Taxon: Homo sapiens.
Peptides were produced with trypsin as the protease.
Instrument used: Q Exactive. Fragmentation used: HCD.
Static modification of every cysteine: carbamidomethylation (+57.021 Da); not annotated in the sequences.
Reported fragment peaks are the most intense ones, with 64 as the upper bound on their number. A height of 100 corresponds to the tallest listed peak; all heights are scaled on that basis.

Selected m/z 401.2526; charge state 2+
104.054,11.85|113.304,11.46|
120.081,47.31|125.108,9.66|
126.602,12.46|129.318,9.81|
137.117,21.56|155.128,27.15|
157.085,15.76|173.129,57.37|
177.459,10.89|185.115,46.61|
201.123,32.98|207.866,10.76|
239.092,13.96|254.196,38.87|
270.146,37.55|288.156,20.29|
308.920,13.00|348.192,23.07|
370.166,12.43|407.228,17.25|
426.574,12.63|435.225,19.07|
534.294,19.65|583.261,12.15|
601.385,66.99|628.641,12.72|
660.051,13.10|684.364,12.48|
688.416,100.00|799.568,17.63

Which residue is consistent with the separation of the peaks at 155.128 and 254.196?
The gap equals 99.068 and corresponds to valine (V), which has a residue mass of 99.068.

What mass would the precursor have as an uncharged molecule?
From (m/z − 1.00728) × 2 we get 800.491 Da.

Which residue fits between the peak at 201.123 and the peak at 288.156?
A difference of 87.033 is observed; it matches serine (S), residue mass 87.032.

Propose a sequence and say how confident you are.
1. LSSLFVK(+8) (0.99)

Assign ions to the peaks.
120.08 F immonium | 137.12 y1-18 | 155.13 y1 | 173.13 a2 | 201.12 b2 | 254.20 y2 | 270.15 b3-18 | 288.16 b3 | 348.19 internal SLF | 435.23 internal SSLF | 601.39 y5 | 688.42 y6

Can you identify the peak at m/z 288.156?
m/z 288.156 represents b3, namely the first 3 residues (LSS), charge 1+.